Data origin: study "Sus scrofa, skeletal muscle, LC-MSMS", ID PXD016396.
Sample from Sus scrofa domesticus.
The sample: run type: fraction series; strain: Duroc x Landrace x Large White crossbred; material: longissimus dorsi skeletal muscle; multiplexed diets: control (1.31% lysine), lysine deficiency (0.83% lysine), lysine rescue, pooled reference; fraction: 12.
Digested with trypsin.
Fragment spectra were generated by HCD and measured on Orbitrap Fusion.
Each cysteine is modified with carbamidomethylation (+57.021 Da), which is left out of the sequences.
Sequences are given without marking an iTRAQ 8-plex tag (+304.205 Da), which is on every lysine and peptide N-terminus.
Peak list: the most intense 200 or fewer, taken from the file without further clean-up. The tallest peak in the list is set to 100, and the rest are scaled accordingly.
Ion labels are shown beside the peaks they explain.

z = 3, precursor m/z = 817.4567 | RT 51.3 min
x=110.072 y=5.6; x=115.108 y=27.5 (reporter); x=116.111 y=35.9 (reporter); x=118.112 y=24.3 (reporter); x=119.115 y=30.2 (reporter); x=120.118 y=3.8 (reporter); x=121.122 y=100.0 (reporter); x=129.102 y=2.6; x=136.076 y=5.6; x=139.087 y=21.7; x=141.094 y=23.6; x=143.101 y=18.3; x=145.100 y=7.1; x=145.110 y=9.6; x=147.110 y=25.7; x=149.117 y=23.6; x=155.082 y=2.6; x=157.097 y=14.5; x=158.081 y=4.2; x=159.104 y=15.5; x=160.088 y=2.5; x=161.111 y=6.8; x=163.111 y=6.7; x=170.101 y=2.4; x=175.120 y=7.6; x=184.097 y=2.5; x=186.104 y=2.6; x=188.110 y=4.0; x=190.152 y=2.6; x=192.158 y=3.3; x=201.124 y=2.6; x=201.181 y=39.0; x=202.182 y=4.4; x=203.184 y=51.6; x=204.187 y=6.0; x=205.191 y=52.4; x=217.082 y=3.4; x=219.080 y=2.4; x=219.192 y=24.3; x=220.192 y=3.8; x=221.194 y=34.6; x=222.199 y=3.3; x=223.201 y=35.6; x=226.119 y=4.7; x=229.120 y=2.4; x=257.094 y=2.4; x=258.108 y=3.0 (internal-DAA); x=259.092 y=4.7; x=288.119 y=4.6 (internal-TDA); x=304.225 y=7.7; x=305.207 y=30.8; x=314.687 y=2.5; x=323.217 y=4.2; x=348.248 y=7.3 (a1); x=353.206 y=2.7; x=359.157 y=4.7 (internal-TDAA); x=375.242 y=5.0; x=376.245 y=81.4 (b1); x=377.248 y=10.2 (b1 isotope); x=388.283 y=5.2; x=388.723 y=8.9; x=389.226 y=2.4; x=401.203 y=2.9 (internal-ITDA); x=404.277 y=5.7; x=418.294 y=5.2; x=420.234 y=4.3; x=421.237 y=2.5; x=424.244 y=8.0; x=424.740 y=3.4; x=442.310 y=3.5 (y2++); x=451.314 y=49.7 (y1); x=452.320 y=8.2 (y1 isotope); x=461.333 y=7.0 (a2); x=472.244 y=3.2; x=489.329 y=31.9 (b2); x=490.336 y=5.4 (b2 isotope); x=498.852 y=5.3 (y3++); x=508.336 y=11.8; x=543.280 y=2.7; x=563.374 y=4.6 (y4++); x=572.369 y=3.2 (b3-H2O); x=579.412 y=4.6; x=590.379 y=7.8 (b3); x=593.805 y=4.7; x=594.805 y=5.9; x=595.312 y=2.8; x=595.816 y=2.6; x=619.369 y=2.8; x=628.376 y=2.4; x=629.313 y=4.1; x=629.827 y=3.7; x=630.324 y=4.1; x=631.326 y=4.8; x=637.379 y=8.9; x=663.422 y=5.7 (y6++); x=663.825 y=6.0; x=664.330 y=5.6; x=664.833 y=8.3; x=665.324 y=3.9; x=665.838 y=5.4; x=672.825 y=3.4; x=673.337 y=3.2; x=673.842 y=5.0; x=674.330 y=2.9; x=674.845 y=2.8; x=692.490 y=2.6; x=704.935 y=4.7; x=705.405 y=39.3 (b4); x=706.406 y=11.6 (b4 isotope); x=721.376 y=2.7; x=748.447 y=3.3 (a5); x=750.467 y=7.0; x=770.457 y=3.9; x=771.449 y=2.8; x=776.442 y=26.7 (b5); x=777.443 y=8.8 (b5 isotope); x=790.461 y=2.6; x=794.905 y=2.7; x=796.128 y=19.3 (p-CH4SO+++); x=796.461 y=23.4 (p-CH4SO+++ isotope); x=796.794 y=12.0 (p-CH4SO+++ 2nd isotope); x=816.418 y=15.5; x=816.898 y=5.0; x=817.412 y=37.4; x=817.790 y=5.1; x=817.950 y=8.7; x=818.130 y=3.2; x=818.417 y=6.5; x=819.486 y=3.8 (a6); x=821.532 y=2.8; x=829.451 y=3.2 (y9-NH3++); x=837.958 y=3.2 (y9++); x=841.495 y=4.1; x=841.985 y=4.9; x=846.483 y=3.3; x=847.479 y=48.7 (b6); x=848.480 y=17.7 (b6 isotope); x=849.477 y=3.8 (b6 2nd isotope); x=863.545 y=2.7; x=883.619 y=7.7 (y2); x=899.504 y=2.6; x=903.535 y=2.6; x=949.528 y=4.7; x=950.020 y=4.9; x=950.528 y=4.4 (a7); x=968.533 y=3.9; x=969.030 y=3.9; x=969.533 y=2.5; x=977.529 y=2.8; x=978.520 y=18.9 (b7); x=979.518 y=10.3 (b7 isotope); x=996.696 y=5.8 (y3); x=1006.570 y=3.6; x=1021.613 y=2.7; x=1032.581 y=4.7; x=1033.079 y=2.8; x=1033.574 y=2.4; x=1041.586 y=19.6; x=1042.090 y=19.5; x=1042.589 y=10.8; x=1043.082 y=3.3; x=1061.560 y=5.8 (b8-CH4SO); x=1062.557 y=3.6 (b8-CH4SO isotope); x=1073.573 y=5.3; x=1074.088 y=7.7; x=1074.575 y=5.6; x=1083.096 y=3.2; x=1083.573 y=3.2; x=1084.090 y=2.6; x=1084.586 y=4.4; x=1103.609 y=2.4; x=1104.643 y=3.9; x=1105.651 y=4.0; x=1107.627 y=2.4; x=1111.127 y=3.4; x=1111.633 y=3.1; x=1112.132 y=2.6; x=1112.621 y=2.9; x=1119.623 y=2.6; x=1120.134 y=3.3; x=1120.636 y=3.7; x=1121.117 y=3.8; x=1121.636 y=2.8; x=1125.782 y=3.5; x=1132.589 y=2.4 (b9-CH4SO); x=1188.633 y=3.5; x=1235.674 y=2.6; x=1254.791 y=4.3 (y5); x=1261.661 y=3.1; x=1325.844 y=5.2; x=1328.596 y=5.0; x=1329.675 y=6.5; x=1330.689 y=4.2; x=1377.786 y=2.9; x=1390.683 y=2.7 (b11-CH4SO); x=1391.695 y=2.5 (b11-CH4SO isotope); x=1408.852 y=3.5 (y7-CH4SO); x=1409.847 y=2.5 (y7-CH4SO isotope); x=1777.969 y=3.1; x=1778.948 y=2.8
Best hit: AITDAAMM[Oxidation]AEELKK (0.98)
Modified residues: oxidation on M8; Molecular formula: C85[13C]21H184N25[15N]3O32S2; Calculated monoisotopic mass: 2449.3688 Da; Precursor mass error: -8.4 ppm; Explained intensity: 42%; Bond coverage: 13 of 13; Precursor neutral mass: 2449.348 Da; Residues the ladder does not order: none